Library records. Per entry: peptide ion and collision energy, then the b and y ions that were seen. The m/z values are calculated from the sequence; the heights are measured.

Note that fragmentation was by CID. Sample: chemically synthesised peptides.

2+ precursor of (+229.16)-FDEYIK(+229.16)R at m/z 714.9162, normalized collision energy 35
(377.239, 14.0) b1
(404.766, 12.0) y4²⁺
(469.287, 76.0) y5²⁺
(492.266, 100.0) b2
(526.801, 7.0) y6²⁺
(532.377, 7.0) y2
(621.308, 32.0) b3
(627.860, 37.0) b6²⁺
(645.461, 7.0) y3
(784.371, 14.0) b4
(808.524, 38.0) y4
(897.456, 12.0) b5
(937.567, 78.0) y5
(1052.594, 19.0) y6
(1254.714, 34.0) b6

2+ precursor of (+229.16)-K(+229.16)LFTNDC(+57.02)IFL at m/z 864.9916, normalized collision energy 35
(531.839, 5.0) b5²⁺
(587.428, 6.0) b1
(589.353, 73.0) b6²⁺
(669.368, 73.0) b7²⁺
(700.512, 3.0) b2
(725.910, 73.0) b8²⁺
(799.444, 100.0) b9²⁺
(847.581, 6.0) b3
(948.628, 3.0) b4
(1062.671, 3.0) b5
(1177.698, 6.0) b6
(1337.729, 3.0) b7
(1450.813, 4.0) b8

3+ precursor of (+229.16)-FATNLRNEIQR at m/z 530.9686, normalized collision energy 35
(175.119, 15.0) y1
(303.178, 7.0) y2
(377.239, 6.0) b1
(408.228, 3.0) y6²⁺
(416.262, 33.0) y3
(448.276, 13.0) b2
(464.770, 8.0) y7²⁺
(466.779, 23.0) b6²⁺
(523.801, 6.0) b7²⁺
(545.304, 9.0) y4
(549.323, 9.0) b3
(572.315, 3.0) y9²⁺
(588.322, 100.0) b8²⁺
(607.834, 15.0) y10²⁺
(644.864, 47.0) b9²⁺
(659.347, 31.0) y5
(663.366, 24.0) b4
(708.893, 75.0) b10²⁺
(776.450, 6.0) b5
(1288.721, 1.0) b9

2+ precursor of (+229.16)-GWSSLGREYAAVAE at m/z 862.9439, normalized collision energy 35
(287.192, 3.0) b1
(473.271, 5.0) b2
(487.274, 4.0) b7²⁺
(539.780, 1.0) y10²⁺
(551.796, 6.0) b8²⁺
(560.303, 5.0) b3
(623.304, 2.0) y6
(633.327, 10.0) b9²⁺
(647.335, 13.0) b4
(668.846, 29.0) b10²⁺
(704.365, 100.0) b11²⁺
(719.852, 3.0) y13²⁺
(752.346, 2.0) y7
(753.899, 79.0) b12²⁺
(760.419, 10.0) b5
(789.417, 86.0) b13²⁺
(817.441, 5.0) b6
(908.447, 1.0) y8
(965.469, 6.0) y9
(973.542, 2.0) b7
(1078.553, 3.0) y10
(1102.584, 2.0) b8
(1165.585, 5.0) y11
(1252.617, 9.0) y12
(1265.648, 2.0) b9
(1336.685, 3.0) b10
(1407.722, 7.0) b11
(1438.696, 3.0) y13
(1506.790, 2.0) b12

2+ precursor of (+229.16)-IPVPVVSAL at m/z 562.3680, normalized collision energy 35
(290.171, 2.0) y3
(343.254, 2.0) b1
(389.239, 2.0) y4
(488.308, 100.0) y5
(539.375, 6.0) b3
(585.361, 5.0) y6
(735.497, 5.0) b5
(781.482, 2.0) y8
(834.565, 6.0) b6
(921.597, 1.0) b7

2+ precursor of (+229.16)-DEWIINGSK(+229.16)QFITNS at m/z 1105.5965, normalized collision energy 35
(345.197, 8.0) b1
(474.240, 15.0) b2
(577.324, 1.0) y8²⁺
(660.319, 27.0) b3
(709.352, 2.0) y6
(719.399, 3.0) y11²⁺
(751.424, 6.0) b9²⁺
(773.403, 37.0) b4
(775.941, 3.0) y12²⁺
(815.454, 34.0) b10²⁺
(886.487, 22.0) b5
(888.988, 40.0) b11²⁺
(933.502, 8.0) y14²⁺
(945.530, 74.0) b12²⁺
(996.054, 54.0) b13²⁺
(1000.530, 100.0) b6
(1053.075, 40.0) b14²⁺
(1057.552, 14.0) b7
(1066.609, 12.0) y7
(1144.584, 2.0) b8
(1153.641, 7.0) y8
(1210.663, 14.0) y9
(1324.706, 21.0) y10
(1437.790, 18.0) y11
(1501.842, 4.0) b9
(1550.874, 6.0) y12
(1629.900, 2.0) b10
(1736.953, 4.0) y13
(1776.969, 2.0) b11
(1865.996, 3.0) y14
(1890.053, 2.0) b12

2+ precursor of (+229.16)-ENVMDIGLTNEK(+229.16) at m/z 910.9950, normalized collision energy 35
(359.213, 7.0) b1
(376.276, 13.0) y1
(445.761, 3.0) y6²⁺
(473.256, 13.0) b2
(505.318, 5.0) y2
(572.324, 14.0) b3
(619.361, 10.0) y3
(674.871, 1.0) y10²⁺
(703.365, 14.0) b4
(720.409, 18.0) y4
(818.392, 100.0) b5
(833.493, 12.0) y5
(890.514, 40.0) y6
(931.476, 19.0) b6
(988.497, 10.0) b7
(1003.599, 71.0) y7
(1101.581, 12.0) b8
(1118.625, 17.0) y8
(1202.629, 4.0) b9
(1249.666, 19.0) y9
(1316.672, 3.0) b10
(1348.734, 5.0) y10
(1445.714, 11.0) b11
(1462.777, 9.0) y11

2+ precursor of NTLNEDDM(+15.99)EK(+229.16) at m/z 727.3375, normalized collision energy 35
(216.098, 7.8) b2
(329.182, 10.9) b3
(376.276, 54.7) y1
(441.707, 6.2) y5²⁺
(443.225, 12.5) b4
(505.318, 28.1) y2
(506.229, 12.5) y6²⁺
(563.250, 40.6) y7²⁺
(572.267, 26.6) b5
(619.792, 100.0) y8²⁺
(652.354, 28.1) y3
(670.316, 39.1) y9²⁺
(687.294, 40.6) b6
(767.381, 34.4) y4
(802.321, 9.4) b7
(882.408, 57.8) y5
(949.357, 3.1) b8
(1011.450, 45.3) y6
(1078.399, 15.6) b9
(1125.493, 68.8) y7
(1238.577, 4.7) y8

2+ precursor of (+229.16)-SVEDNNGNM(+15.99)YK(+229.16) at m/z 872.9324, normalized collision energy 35
(376.276, 12.5) y1
(545.313, 12.5) b3
(660.340, 100.0) b4
(857.439, 12.5) y5
(1085.525, 62.5) y7

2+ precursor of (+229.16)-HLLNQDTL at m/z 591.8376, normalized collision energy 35
(233.150, 3.0) y2
(348.177, 1.0) y3
(354.224, 2.0) b4²⁺
(367.229, 6.0) b1
(418.253, 13.0) b5²⁺
(475.766, 47.0) b6²⁺
(476.235, 43.0) y4
(480.313, 20.0) b2
(526.290, 100.0) b7²⁺
(703.362, 3.0) y6
(707.440, 11.0) b4
(816.446, 2.0) y7
(835.499, 10.0) b5
(950.526, 8.0) b6